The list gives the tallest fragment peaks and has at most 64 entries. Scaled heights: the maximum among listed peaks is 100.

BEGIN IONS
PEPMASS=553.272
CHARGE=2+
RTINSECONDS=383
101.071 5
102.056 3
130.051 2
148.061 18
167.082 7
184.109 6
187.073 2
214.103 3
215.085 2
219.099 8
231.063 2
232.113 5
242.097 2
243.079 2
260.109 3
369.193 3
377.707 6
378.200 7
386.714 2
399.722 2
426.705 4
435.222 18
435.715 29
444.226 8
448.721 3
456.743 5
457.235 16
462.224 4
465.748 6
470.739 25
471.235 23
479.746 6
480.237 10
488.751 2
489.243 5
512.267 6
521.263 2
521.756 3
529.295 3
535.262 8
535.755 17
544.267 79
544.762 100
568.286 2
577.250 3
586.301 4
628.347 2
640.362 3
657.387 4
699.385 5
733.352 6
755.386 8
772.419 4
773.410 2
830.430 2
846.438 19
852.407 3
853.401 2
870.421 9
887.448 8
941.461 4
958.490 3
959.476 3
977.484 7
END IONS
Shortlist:
* QMLRKDDAE (high)
Monoisotopic mass: 1104.5234 Da; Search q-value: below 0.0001
Peak assignments: prec-NH3++ = 544.762 | prec-H2O++ = 544.267 | b7-NH3++ = 435.715 | b8-H2O++ = 470.739 | b8-NH3++ = 471.235 | y7 = 846.438 | b7-H2O++ = 435.222 | y1 = 148.061 | y8-H2O++ = 480.237 | b7-NH3 = 870.421 | b7 = 887.448 | y2 = 219.099 | b7++ = 444.226 | b6-NH3 = 755.386 | y8 = 977.484 | b6-NH3++ = 378.200 | b8++ = 479.746 | y6 = 733.352 | b4-NH3 = 512.267 | b6-H2O++ = 377.707 | a2 = 232.113 | y8++ = 489.243 | a1 = 101.071 | b6 = 772.419 | b8-NH3 = 941.461 | b5 = 657.387 | immonium E = 102.056 | b8 = 958.490 | y8-H2O = 959.476 | b2 = 260.109 | y5 = 577.250 | b5-NH3 = 640.362 | b4 = 529.295 | b2-H2O = 242.097 | internal DA = 187.073 | y1-H2O = 130.051 | b6++ = 386.714 | internal DD = 231.063 | b2-NH3 = 243.079

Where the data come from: The digestion used trypsin. Acquisition details: instrument Orbitrap Exploris 480, fragmentation HCD.